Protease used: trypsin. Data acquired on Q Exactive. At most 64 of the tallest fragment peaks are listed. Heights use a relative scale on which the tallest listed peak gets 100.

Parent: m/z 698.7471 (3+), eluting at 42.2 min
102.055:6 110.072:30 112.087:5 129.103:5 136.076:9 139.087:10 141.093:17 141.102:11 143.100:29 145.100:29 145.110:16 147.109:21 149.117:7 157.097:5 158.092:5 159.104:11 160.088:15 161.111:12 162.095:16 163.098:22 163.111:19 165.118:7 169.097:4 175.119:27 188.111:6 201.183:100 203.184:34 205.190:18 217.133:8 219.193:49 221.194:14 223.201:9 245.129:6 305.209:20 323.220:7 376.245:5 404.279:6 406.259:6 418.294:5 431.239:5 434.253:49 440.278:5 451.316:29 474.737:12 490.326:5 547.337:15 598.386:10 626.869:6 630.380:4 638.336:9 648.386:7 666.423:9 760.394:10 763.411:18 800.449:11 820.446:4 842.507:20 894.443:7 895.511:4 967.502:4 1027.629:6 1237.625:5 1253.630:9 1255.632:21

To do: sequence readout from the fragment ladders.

The precursor appears at m/z 698.7471 with charge 3+; its neutral mass is 2093.219 Da.

y ions in order from the C-terminus, measured from water plus a proton (19.018):
y1 451.316: +432.298 = K(+304.21)
y2 598.386: +147.070 = F
y4 842.507: +244.121 = a gap (could be F + P, or L/I + M, in either order)
MH+ - last y ion: 1251.72 = a gap (residues unknown)

The b ladder begins at 1.007 (a proton) and is read from the N-terminus:
b1 434.253: +433.246 = E with the terminal +304.21
b2 547.337: +113.084 = L/I
b3 648.386: +101.049 = T
b4 763.411: +115.025 = maybe D

Across the two ladders, b 763.411 to the complement of y 842.507: 489.32 = a gap (could be G + K(+304.21), in either order)

Together the steps give [+304.2054]-ELT[115.025 Da][489.32 Da][244.121 Da]FK[+304.2054], with each open stretch written as its mass. L stands for leucine or isoleucine, which have the same mass.

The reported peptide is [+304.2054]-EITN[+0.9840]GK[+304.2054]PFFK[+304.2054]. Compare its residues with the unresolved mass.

115.025 = N[+0.9840] (calculated 115.027)
489.32 = GK[+304.2054] (calculated 489.322)
244.121 = PF (calculated 244.121)
Its calculated mass is 2093.229 Da, and the precursor gives 2093.219.

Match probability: 0.99
Assignments: 451.316 is y(1); 598.386 is y(2); 842.507 is y(4); 666.423 is y(6)++; 434.253 is b(1); 547.337 is b(2); 648.386 is b(3); 763.411 is b(4); 626.869 is b(6)++; 630.380 is b(3)-H2O; 406.259 is a(1); 102.055 is imm(E)